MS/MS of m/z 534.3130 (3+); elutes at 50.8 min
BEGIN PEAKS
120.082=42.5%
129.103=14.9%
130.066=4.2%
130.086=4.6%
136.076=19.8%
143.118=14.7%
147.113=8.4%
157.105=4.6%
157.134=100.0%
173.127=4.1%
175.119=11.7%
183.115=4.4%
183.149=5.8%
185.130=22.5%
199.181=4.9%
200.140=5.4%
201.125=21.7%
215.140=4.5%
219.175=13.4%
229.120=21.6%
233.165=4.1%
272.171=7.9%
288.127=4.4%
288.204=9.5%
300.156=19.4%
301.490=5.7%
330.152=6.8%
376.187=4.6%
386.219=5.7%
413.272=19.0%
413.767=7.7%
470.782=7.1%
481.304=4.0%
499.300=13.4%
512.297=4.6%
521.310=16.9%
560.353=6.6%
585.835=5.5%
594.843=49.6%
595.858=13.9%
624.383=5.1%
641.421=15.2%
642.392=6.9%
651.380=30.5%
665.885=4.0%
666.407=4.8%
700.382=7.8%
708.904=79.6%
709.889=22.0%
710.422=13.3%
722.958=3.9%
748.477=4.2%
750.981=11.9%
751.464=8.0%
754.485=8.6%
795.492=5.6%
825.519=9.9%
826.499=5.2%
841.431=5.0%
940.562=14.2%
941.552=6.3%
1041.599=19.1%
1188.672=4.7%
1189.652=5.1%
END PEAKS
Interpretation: AIDLFTDAIK[Methyl]LNPR
Est. probability: 90%
PTMs: methylation on K10
Monoisotopic mass: 1599.8984 Da
Residues whose order the peaks leave open: A1-I2
Interpreted peaks:
| m/z | ion |
|---|---|
| 120.082 | immonium F |
| 157.134 | a2 |
| 175.119 | y1 |
| 185.130 | b2 |
| 201.125 | int ID-CO |
| 229.120 | int ID |
| 272.171 | y2 |
| 300.156 | b3 |
| 376.187 | int DLF |
| 386.219 | y3 |
| 413.272 | y7++ |
| 470.782 | y8++ |
| 499.300 | y4 |
| 512.297 | y9-H2O++ |
| 521.310 | y9++ |
| 585.835 | y10-H2O++ |
| 594.843 | y10++ |
| 624.383 | y5-NH3 |
| 641.421 | y5 |
| 651.380 | y11++ |
| 700.382 | y12-NH3++ |
| 708.904 | y12++ |
| 754.485 | y6 |
| 825.519 | y7 |
| 940.562 | y8 |
| 1041.599 | y9 |
| 1188.672 | y10 |

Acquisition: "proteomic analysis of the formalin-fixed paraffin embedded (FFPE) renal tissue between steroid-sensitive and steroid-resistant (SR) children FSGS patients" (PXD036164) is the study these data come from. Species: Homo sapiens. Sample conditions: material: kidney biopsy, formalin-fixed paraffin-embedded; clinical group: focal segmental glomerulosclerosis (children). Proteolysis: trypsin. Which instrument and fragmentation? Q Exactive HF and HCD.